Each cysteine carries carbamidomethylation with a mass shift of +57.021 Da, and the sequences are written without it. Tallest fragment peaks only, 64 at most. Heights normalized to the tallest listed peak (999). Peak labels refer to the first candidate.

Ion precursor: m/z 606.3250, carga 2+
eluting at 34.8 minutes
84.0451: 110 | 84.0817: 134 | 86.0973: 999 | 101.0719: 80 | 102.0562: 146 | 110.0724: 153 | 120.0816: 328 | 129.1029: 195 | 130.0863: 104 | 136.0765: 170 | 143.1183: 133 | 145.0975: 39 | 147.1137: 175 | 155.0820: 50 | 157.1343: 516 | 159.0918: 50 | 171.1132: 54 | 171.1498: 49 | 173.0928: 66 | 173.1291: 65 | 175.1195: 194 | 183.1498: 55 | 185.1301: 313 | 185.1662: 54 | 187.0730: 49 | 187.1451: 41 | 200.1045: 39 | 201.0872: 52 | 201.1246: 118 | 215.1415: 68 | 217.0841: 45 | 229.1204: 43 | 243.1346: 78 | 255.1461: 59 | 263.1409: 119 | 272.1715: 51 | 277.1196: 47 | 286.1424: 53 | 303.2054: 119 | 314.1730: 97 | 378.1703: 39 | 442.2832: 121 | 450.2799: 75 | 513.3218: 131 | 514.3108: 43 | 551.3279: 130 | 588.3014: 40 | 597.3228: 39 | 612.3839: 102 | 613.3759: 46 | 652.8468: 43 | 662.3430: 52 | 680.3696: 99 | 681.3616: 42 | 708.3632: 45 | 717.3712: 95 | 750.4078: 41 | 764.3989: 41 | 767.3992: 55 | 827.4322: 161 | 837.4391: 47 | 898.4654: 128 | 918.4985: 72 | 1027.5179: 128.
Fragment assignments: 147.1137 -> y1; 303.2054 -> y2; 450.2799 -> y3; 551.3279 -> y4; 680.3696 -> y5; 827.4322 -> y6; 898.4654 -> y7; 1027.5179 -> y8; 185.1301 -> b2; 314.1730 -> b3; 129.1029 -> y1-18; 130.0863 -> y1-17; 157.1343 -> a2; 597.3228 -> parent-18^2+; 173.0928 -> EA-28 internal; 201.0872 -> EA internal; 215.1415 -> LE-28 internal; 243.1346 -> LE internal; 277.1196 -> FE internal; 378.1703 -> FET internal; 84.0451 -> imm E-18; 84.0817 -> imm K-17; 86.0973 -> imm L/I; 102.0562 -> imm E; 120.0816 -> imm F
Assignment: ALEAFETFK[+27.9949]K
Confidence: 90%
Calculated monoisotopic mass: 1210.6234 Da | Cleavages seen: 8 of 9 | Source protein: Sorbitol dehydrogenase (SORD, Q00796) | Protein positions: 331-340 | Species: Homo sapiens | Precursor neutral mass: 1210.635 Da | Residues whose order the peaks leave open: A1-L2

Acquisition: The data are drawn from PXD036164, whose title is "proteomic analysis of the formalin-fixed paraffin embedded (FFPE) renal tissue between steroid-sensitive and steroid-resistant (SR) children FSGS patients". The sample was sourced from Homo sapiens. The sample: material: kidney biopsy, formalin-fixed paraffin-embedded; clinical group: focal segmental glomerulosclerosis (children). The enzyme used for digestion was trypsin. Mass spectrometer Q Exactive HF, fragmentation HCD.